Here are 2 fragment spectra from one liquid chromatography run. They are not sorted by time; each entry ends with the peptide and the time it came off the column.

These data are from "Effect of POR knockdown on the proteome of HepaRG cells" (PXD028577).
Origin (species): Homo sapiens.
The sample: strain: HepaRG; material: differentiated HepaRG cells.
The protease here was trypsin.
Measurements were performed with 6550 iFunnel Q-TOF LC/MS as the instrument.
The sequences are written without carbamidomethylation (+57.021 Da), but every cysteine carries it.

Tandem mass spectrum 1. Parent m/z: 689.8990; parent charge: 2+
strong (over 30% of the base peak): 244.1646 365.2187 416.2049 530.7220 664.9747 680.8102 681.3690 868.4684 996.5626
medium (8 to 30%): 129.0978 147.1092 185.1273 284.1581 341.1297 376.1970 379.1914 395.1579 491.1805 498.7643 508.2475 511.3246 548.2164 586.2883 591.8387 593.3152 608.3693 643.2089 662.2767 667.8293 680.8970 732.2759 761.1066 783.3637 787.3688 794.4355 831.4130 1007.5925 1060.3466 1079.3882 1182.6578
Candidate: PVSVKPGEEVIPK
Reliability: confident, 99%
Matched peaks: 147.1092: y1 +K | 244.1646: y2 +P | 868.4684: y8 | 996.5626: y9 +K | 1182.6578: y11 +SV | 591.8387: y11^2+ | 284.1581: b3 +PVS | 511.3246: b5 +VK | 608.3693: b6 +P | 794.4355: b8 +GE | 365.2187: b4-H2O | 680.8970: prec-H2O^2+ | 681.3690: prec-NH3^2+
Elution time: 19.4 minutes

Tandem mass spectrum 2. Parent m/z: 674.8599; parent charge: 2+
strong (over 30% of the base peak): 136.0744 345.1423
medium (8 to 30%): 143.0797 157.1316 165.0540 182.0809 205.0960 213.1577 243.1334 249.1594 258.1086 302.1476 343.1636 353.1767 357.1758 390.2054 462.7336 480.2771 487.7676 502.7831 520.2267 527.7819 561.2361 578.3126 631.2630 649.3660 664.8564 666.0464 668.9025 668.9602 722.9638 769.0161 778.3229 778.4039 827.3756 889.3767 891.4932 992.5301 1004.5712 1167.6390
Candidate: ADIHLVELLYY
Reliability: confident, 99%
Matched peaks: 182.0809: y1 +Y | 345.1423: y2 +Y | 649.3660: b6 | 778.4039: b7 +E | 891.4932: b8 +L | 1004.5712: b9 +L | 502.7831: b9^2+ | 1167.6390: b10 +Y | 213.1577: int(LV) | 243.1334: int(EL) | 136.0744: imm(Y)
Elution time: 42.0 minutes